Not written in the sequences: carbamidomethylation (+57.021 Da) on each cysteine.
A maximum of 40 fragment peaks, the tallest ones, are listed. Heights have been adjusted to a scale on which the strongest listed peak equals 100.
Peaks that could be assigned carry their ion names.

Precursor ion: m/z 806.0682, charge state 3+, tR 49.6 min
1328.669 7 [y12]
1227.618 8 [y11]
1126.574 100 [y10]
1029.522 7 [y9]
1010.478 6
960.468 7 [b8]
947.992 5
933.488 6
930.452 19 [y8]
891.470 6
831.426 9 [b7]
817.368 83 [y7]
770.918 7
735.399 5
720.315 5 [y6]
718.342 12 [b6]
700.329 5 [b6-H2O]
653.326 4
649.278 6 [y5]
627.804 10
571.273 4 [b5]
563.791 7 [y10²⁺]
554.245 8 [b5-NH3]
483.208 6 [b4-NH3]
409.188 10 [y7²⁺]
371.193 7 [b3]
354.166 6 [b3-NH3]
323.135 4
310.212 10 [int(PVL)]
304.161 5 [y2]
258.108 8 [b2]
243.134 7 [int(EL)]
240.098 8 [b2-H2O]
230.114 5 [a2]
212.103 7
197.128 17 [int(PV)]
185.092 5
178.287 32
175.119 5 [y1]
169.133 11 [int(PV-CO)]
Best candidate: QELEAFIEQTTPVLPASEEER - very strong
Modified residues: none
Chemical formula: C105H166N26O39
Calculated monoisotopic mass: 2415.1805 Da
Bond coverage: 16 of 20
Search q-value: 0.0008
Protein match: ATP-dependent Clp protease ATP-binding subunit ClpA (clpA, P0ABI1)
Position in protein: 56-76
Protein's organism: Escherichia coli

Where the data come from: Organism of origin: Escherichia coli. Anti-FLAG pulldown with TEV elution; sulfo-SDA crosslinking (50-1000 µM) with UV stimulation at 365 nm; LysC/trypsin digestion; Superdex peptide SEC fractionation; nanoLC on 50 cm EASY-Spray C18; Orbitrap Fusion Lumos DDA with HCD; xiSEARCH. The sample: run type: fraction series; strain: K12; material: affinity pull-down eluate from cell lysate; genotype: SPA-tagged nusG; treatment: anti-FLAG pull-down, bait NusG; extract: sulfo-SDA crosslinked tryptic peptides, peptide size exclusion fraction; fraction: SEC fraction 05. Digested with trypsin. The instrument was Orbitrap Fusion Lumos.